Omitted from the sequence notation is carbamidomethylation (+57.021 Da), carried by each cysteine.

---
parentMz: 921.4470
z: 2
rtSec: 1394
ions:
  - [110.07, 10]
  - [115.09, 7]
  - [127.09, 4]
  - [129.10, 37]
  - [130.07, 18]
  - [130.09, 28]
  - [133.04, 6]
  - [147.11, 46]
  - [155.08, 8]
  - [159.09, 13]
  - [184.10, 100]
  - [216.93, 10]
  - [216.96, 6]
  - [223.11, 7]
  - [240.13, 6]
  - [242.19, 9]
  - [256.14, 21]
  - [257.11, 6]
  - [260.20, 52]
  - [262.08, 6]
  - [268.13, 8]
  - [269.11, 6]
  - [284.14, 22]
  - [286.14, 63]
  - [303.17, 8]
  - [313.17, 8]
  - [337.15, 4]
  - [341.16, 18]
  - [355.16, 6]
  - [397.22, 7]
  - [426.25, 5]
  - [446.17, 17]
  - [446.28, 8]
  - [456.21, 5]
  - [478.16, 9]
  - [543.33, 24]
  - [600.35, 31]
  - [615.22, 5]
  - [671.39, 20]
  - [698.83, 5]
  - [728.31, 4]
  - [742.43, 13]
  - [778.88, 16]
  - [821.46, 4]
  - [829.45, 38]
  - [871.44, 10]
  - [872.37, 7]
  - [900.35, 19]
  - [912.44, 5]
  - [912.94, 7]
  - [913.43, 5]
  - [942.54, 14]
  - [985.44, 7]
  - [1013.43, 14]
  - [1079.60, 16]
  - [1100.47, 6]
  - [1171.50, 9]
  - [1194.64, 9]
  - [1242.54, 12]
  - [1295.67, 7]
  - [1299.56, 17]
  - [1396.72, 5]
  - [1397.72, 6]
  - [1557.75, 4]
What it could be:
1) GK[Succinyl]CTTDHISAAGPWLK (confidence 99%)
Molecular formula: C80H124N22O26S
Precursor error: +0.9 ppm
Explained intensity: 73%
Protein match: Aconitate hydratase, mitochondrial (Aco2, Q99KI0)
Position in protein: 590-605
Fragment ions:
* 147.11 = y1
* 260.20 = y2
* 446.28 = y3
* 543.33 = y4
* 600.35 = y5
* 671.39 = y6
* 742.43 = y7
* 829.45 = y8
* 942.54 = y9
* 1079.60 = y10
* 1295.67 = y12
* 1396.72 = y13
* 778.88 = y14(2+)
* 286.14 = b2
* 446.17 = b3
* 900.35 = b7
* 1013.43 = b8
* 1100.47 = b9
* 1171.50 = b10
* 1242.54 = b11
* 1299.56 = b12
* 129.10 = y1-H2O
* 130.09 = y1-NH3
* 242.19 = y2-H2O
* 268.13 = b2-H2O
* 269.11 = b2-NH3
* 985.44 = a8
* 912.44 = p-H2O(2+)
* 127.09 = int. GP-CO
* 155.08 = int. GP
* 256.14 = int. PW-CO
* 262.08 = int. CT
* 284.14 = int. PW
* 341.16 = int. GPW
* 397.22 = int. PWL
* 478.16 = int. CTTD
* 110.07 = H immonium
* 133.04 = C(cam) immonium
* 159.09 = W immonium
* 912.94 = p-H2O(2+) 13C
* 1397.72 = y13 13C

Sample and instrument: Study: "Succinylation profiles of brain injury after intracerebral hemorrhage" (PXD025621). Sample: Mus musculus. Recorded for this sample: strain: C57BL/6; material: brain tissue; treatment: sham (saline injection); time: 3 days after surgery; extract: succinyllysine-enriched peptides. Proteins were digested with trypsin. The measurements used Q Exactive HF as the mass spectrometer and HCD for fragmentation.